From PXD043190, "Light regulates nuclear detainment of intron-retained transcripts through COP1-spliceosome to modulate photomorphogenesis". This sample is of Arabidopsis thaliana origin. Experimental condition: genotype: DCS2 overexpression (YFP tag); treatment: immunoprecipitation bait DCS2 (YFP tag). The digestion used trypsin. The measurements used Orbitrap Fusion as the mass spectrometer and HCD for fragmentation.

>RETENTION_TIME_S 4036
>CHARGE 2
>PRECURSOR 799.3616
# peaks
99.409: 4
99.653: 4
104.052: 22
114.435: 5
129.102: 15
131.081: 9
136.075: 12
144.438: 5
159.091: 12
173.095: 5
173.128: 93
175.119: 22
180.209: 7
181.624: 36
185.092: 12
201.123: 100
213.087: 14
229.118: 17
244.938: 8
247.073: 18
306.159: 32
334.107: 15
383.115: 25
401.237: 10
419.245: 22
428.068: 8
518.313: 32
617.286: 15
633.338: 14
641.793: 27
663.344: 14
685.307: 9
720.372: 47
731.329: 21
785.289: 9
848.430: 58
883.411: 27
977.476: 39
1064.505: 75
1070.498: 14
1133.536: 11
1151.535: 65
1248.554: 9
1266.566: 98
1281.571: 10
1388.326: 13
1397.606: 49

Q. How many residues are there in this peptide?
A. Number of residues: 14.

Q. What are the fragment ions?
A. 175.12 = y1 +R; 306.16 = y2 +M; 419.25 = y3 +I; 518.31 = y4 +V; 633.34 = y5 +D; 720.37 = y6 +S; 848.43 = y7 +Q; 977.48 = y8 +E; 1064.51 = y9 +S; 1151.54 = y10 +S; 1266.57 = y11 +D; 1397.61 = y12 +M; 201.12 = b2 +SL; 1133.54 = y10-H2O; 1248.55 = y11-H2O; 173.13 = a2; 247.07 = int. MD; 334.11 = int. MDS; 104.05 = M immonium

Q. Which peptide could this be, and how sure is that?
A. {"SLMDSSEQSDVIMR": 0.99}

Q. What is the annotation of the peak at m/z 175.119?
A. m/z 175.119 is y1: the last residue (R), charge 1+.

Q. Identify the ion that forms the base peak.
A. The peak at m/z 201.123 belongs to b2, i.e. the first 2 residues (SL), charge 1+.

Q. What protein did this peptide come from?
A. ATP-dependent zinc metalloprotease FTSH 8, chloroplastic (FTSH8, Q8W585), residues 583 to 596; the same sequence is also encoded elsewhere (other genes: 1).